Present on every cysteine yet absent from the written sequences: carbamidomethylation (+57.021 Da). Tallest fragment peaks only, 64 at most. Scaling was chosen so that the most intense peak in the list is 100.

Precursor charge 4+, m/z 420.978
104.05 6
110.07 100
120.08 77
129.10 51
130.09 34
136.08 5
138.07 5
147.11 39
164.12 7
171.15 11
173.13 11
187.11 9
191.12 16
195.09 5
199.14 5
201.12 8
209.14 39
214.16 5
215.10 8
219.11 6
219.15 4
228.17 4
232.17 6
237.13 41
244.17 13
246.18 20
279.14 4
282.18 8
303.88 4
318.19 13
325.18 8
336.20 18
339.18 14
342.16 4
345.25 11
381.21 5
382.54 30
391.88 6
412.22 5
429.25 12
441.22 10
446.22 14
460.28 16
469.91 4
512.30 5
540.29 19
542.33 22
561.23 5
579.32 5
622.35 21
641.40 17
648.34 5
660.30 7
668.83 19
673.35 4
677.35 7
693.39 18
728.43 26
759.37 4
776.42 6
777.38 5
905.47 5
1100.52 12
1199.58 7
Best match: HVVFGHVKEGMDVVK (almost certain, 99%)
Modifications: none; Molecular formula: C76H121N21O20S; Calculated monoisotopic mass: 1679.8817 Da; From protein: Peptidyl-prolyl cis-trans isomerase F, mitochondrial (PPIF, P30405); Position in protein: 168-182; Taxon: Homo sapiens; Observed mass: 1679.883 Da
Ions assigned:
104.05 6 M immonium
110.07 100 H immonium
120.08 77 F immonium
129.10 51 y1-H2O
130.09 34 y1-NH3
136.08 5 n/a
138.07 5 n/a
147.11 39 y1
164.12 7 n/a
171.15 11 internal VV-CO
173.13 11 y3++
187.11 9 internal DV-CO
191.12 16 n/a
195.09 5 internal GH
199.14 5 internal VV
201.12 8 n/a
209.14 39 a2
214.16 5 n/a
215.10 8 internal DV
219.11 6 n/a
219.15 4 n/a
228.17 4 y2-H2O
232.17 6 n/a
237.13 41 b2
244.17 13 n/a
246.18 20 y2
279.14 4 n/a
282.18 8 n/a
303.88 4 n/a
318.19 13 b3-H2O
325.18 8 n/a
336.20 18 b3
339.18 14 b6++
342.16 4 internal FGH
345.25 11 y3
381.21 5 y10+++
382.54 30 n/a
391.88 6 n/a
412.22 5 n/a
429.25 12 n/a
441.22 10 internal VFGH
446.22 14 b12+++
460.28 16 y4
469.91 4 n/a
512.30 5 a5
540.29 19 b5
542.33 22 n/a
561.23 5 n/a
579.32 5 n/a
622.35 21 n/a
641.40 17 n/a
648.34 5 y6
660.30 7 n/a
668.83 19 b12++
673.35 4 y12++
677.35 7 b6
693.39 18 n/a
728.43 26 n/a
759.37 4 y7-H2O
776.42 6 b7
777.38 5 y7
905.47 5 y8
1100.52 12 n/a
1199.58 7 n/a

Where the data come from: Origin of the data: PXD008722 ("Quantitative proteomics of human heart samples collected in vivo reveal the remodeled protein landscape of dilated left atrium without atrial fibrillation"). The biological material was derived from Homo sapiens. Experimental condition: material: right atrium biopsy; clinical group: mitral valve regurgitation; fraction: 8. Proteolysis: trypsin. The measurements used Q Exactive as the mass spectrometer and HCD for fragmentation.